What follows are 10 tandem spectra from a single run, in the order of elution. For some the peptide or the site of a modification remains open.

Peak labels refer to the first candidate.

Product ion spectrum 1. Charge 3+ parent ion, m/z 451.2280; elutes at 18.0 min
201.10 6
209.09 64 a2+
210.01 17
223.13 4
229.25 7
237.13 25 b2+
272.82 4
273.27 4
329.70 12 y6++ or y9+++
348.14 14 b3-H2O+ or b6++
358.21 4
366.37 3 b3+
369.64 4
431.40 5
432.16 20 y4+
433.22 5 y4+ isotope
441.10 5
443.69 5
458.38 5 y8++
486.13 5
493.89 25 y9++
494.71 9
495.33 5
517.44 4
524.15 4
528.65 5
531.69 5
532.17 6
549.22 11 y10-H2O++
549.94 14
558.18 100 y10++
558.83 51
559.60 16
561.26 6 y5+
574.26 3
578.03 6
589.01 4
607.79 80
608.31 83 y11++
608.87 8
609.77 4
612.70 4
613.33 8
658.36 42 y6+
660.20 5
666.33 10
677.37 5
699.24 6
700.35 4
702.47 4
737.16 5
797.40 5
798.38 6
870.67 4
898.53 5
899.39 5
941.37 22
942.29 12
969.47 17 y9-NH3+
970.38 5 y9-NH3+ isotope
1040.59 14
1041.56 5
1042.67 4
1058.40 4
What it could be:
1. HVEATRPEAADR (very strong)
Formula: C55H90N20O20
Precursor error: -1.4 ppm
Neutral mass: 1350.662 Da
Residues the ladder does not order: T5-R6, A9-R12

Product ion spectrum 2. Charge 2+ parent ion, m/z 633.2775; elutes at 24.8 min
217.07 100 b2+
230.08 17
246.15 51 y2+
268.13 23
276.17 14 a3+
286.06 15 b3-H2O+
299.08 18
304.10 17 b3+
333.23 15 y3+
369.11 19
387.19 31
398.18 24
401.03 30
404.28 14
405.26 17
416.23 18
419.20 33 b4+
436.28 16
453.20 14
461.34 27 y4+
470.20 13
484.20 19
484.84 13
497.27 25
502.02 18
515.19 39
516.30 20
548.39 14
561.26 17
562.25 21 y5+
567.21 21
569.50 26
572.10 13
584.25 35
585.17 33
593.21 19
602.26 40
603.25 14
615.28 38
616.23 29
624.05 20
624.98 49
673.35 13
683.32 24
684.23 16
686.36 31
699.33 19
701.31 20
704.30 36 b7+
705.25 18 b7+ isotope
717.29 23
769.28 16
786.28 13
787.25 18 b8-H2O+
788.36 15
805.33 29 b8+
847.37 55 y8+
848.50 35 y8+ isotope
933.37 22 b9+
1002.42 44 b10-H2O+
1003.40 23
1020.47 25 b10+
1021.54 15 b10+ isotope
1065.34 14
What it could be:
1. SESDPSTTQSVQ (very strong)
Formula: C49H80N14O25
Precursor error: -1.2 ppm
Neutral mass: 1264.540 Da
Residues the ladder does not order: S1-E2, P5-T7, V11-Q12

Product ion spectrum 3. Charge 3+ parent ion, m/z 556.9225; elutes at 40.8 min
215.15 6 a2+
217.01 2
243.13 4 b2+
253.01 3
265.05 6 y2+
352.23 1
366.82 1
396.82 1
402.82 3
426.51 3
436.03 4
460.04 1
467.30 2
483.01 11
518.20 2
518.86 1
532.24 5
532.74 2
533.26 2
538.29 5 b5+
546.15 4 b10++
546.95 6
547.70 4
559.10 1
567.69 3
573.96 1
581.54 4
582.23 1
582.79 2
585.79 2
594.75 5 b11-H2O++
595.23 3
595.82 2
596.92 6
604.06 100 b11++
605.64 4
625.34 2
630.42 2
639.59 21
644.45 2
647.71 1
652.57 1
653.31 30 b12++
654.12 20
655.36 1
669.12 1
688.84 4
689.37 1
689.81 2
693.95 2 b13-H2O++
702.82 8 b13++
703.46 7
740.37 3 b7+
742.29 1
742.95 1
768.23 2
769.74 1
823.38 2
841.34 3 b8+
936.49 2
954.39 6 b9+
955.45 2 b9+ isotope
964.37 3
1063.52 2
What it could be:
1. IETGHSDTIHDVVMD (very strong)
Formula: C69H109N19O27S
Precursor error: -0.3 ppm
Taxon: Arabidopsis thaliana
Neutral mass: 1667.746 Da
Residues the ladder does not order: I1-E2, T3-H5, S6-D7, M14-D15

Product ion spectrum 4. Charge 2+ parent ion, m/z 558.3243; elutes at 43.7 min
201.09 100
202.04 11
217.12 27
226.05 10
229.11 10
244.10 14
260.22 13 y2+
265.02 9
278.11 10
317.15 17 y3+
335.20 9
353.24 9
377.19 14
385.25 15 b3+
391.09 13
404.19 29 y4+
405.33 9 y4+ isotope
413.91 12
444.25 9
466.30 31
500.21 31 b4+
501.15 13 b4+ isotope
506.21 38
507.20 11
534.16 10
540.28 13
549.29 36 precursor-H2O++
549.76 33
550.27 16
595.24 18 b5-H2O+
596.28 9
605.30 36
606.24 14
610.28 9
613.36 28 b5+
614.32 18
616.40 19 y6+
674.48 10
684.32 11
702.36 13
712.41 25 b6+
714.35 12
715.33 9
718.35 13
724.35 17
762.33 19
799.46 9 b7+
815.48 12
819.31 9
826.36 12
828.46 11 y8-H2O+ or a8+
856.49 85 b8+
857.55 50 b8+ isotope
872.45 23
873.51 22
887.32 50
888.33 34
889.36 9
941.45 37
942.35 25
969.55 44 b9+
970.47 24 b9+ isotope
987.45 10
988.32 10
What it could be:
1. RIDDIVSGIK (very strong)
Formula: C48H86N14O16
Precursor error: -0.5 ppm
Neutral mass: 1114.634 Da
Residues the ladder does not order: R1-D3

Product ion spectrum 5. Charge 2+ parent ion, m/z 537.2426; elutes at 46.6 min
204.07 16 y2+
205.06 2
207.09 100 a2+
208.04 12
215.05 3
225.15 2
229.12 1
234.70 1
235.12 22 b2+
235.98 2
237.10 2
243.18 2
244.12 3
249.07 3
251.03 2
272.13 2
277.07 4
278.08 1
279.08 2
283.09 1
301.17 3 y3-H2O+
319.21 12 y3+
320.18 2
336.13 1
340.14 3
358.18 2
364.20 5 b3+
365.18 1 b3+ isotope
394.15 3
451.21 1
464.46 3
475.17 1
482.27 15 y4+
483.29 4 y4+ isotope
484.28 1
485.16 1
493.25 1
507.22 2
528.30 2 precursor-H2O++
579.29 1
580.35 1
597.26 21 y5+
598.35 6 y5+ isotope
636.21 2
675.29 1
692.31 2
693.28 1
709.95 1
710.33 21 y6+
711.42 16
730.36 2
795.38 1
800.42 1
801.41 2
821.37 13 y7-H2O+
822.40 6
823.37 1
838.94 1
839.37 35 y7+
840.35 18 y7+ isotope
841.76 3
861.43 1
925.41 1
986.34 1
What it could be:
1. SFELDYDGK (very strong)
Formula: C48H68N10O18
Precursor error: -0.6 ppm
Neutral mass: 1072.471 Da
Residues the ladder does not order: S1-F2, G8-K9

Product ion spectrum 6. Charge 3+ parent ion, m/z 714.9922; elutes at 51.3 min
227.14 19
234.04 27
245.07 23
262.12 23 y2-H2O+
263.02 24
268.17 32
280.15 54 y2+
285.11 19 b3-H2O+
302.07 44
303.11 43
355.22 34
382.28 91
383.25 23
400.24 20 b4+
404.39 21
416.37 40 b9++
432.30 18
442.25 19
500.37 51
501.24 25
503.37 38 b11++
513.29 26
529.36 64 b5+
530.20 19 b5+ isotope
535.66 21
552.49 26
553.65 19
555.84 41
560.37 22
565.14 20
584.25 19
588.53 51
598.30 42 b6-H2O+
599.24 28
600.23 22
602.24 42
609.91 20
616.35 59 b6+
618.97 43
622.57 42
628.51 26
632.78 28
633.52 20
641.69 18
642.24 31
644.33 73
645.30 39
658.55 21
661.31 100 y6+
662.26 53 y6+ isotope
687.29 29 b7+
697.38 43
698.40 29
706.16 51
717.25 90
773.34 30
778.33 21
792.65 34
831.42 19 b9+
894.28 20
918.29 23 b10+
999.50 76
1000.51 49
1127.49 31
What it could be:
1. SSKPESASGSSTSSAMPGLNFN (very strong)
Formula: C87H139N25O36S
Precursor error: +0.6 ppm
Neutral mass: 2141.955 Da
Residues the ladder does not order: S1-P4, S8-G9, T12-M16, P17-N20, F21-N22

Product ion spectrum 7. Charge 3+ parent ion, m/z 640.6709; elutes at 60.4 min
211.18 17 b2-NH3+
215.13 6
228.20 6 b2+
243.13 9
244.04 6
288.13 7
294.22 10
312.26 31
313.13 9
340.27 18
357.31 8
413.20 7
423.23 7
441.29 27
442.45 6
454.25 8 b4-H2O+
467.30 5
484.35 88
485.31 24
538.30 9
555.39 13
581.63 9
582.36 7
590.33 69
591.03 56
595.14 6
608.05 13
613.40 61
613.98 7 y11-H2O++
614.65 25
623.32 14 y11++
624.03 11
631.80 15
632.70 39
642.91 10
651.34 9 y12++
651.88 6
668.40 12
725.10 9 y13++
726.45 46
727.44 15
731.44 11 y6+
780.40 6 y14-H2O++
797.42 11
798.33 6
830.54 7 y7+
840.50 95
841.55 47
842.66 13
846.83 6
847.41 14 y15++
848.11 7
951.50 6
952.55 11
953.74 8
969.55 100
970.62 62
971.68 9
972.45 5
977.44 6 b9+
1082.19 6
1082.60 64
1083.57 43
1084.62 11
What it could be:
1. VKDEFGDGELVDKILDK (very weak)
2. KTEIFGFEIPTEIEGIP (very weak)
Neutral mass: 1918.991 Da

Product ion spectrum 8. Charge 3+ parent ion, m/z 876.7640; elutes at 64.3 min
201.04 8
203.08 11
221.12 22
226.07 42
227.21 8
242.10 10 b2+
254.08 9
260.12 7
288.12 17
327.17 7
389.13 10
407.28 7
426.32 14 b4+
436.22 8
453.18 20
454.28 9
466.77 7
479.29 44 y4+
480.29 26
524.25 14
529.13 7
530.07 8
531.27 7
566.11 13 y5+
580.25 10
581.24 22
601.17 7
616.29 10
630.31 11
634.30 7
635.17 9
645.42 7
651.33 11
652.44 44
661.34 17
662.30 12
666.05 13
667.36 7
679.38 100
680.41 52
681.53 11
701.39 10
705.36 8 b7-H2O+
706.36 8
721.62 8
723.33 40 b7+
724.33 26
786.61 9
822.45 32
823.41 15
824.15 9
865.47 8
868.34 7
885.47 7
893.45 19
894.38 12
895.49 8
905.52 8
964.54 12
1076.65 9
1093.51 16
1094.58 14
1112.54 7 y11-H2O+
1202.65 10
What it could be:
1. QLSPLPSPSSSRSSSASASTFSYSIP (weak)
Neutral mass: 2627.270 Da

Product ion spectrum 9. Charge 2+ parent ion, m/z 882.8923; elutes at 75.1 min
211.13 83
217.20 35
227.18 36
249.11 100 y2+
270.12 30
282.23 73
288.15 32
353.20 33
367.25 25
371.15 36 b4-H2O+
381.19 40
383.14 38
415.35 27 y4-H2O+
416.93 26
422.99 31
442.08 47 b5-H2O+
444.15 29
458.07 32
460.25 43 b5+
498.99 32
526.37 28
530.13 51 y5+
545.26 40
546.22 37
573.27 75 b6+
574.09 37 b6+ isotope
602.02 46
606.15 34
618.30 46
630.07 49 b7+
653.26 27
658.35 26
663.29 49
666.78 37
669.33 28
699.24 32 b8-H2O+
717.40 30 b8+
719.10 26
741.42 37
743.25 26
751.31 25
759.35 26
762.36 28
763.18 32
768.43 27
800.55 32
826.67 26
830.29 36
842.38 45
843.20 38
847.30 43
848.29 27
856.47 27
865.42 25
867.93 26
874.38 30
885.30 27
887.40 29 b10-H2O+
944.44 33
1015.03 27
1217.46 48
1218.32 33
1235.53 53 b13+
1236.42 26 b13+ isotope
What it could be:
1. DGSEALGSMGNDTPLAVM (strong)
Formula: C71H117N19O29S2
Precursor error: -0.3 ppm
Neutral mass: 1763.770 Da
Residues the ladder does not order: D1-A5, M9-T13, P14-A16, V17-M18

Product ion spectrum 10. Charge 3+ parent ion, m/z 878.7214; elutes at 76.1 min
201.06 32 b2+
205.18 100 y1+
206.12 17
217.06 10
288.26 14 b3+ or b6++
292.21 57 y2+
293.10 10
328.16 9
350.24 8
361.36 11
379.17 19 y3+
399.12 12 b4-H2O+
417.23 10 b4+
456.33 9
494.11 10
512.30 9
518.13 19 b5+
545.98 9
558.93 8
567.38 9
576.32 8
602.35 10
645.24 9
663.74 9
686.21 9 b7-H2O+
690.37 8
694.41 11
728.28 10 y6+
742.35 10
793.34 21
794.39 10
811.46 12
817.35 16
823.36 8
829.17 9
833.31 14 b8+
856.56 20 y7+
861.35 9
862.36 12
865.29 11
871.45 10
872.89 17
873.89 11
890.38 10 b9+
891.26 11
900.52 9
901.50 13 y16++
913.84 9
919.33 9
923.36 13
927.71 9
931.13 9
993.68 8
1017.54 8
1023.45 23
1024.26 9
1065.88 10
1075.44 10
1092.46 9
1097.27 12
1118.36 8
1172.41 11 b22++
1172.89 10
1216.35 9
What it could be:
1. AESETGEEGPM[Oxidation]VTESDIQHIVSSW (strong)
Formula: C110H168N28O45S
Precursor error: -0.6 ppm
Taxon: Arabidopsis thaliana
Neutral mass: 2633.142 Da
Residues the ladder does not order: A1-E2, S3-E4, G6-E8, P10-I17, H19-V21

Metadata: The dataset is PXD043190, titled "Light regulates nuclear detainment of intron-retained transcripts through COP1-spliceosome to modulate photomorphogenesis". The analysed material came from Arabidopsis thaliana. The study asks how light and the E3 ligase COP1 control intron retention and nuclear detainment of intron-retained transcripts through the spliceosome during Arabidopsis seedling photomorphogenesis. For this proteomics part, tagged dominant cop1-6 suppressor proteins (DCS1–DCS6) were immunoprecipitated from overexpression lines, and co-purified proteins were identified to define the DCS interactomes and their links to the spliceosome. The sample: genotype: DCS5 overexpression (YFP tag); treatment: immunoprecipitation bait DCS5 (YFP tag). Protease used: trypsin. Acquisition: HCD on Orbitrap Fusion. Fragment masses are of low resolution, good to about 0.5 m/z.